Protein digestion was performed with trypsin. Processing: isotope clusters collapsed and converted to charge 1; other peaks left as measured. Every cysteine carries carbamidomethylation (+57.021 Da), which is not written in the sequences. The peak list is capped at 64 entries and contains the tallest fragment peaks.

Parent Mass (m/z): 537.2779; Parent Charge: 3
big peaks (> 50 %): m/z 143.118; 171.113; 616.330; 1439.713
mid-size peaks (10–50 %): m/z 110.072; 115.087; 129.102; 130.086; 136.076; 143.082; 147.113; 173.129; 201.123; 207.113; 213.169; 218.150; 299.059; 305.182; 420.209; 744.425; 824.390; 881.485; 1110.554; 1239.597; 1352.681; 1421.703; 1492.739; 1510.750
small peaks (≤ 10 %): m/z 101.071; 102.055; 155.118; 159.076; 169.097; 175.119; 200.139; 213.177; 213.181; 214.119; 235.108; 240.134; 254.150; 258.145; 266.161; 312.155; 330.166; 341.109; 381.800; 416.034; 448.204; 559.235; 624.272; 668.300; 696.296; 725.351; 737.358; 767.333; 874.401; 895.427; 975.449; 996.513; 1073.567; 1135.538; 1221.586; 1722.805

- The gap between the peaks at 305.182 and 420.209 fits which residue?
  That is a gap of 115.027, so it matches aspartate (D) (residue mass 115.027).

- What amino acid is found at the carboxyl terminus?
  Residue: lysine (K).

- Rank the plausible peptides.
  VASIENN[+0.9840]HKPVDSAK
Confidence in the match: fairly high
Also possible: VASIEN[+0.9840]NHKPVDSAK (very low)

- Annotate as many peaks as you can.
  147.113  y1
218.150  y2
305.182  y3
420.209  y4
616.330  y6
744.425  y7
881.485  y8
996.513  y9
1110.554  y10
1239.597  y11
1352.681  y12
1439.713  y13
1510.750  y14
171.113  b2
258.145  b3
129.102  y1-18
130.086  y1-17
200.139  y2-18
201.123  y2-17
1221.586  y11-18
1421.703  y13-18
1492.739  y14-18
240.134  b3-18
143.118  a2
159.076  AS internal
266.161  HK internal
312.155  PVD internal
330.166  SIE internal
102.055  imm. E
110.072  imm. H

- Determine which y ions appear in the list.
  y1, y2, y3, y4, y6, y7, y8, y9, y10, y11, y12, y13 and y14.